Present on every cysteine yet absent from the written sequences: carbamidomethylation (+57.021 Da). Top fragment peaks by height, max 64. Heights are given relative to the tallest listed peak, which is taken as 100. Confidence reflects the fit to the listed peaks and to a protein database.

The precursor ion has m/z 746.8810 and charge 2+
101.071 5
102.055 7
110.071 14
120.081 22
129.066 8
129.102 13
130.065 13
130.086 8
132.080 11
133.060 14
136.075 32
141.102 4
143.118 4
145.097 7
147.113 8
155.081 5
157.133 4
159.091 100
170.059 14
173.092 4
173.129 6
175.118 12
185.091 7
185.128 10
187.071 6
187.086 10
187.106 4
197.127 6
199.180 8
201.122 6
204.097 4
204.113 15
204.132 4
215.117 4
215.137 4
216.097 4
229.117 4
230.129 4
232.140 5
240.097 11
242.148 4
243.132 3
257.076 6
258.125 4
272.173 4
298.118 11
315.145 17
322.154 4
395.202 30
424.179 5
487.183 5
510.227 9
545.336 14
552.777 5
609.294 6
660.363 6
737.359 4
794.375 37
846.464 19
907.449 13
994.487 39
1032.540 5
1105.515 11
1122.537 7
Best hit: IAWQSLGQVDYGR (99%)
Share of listed intensity explained: 54% | Neutral mass: 1491.747 Da | Order not shown by the fragments: I1-A2
Annotated peaks: Imm-Q 101.07, Imm-Y 136.08, a2+ 157.13, Imm-W 159.09, SL-CO internal 173.13, y1+ 175.12, b2+ 185.13, SL internal 201.12, y2-NH3+ 215.12, QS internal 216.10, AW-CO internal 230.13, y2+ 232.14, AW internal 258.13, WQ internal 315.15, y3+ 395.20, y4+ 510.23, y10-H2O++ 552.78, y5+ 609.29, y6+ 737.36, y7+ 794.38, y8+ 907.45, y9+ 994.49, y10-NH3+ 1105.52, y10+ 1122.54

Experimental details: Digest: trypsin. Instrument for these spectra: Q Exactive. These are deconvoluted peaks, so an ion of higher charge, the precursor included, can appear at its 1+ m/z.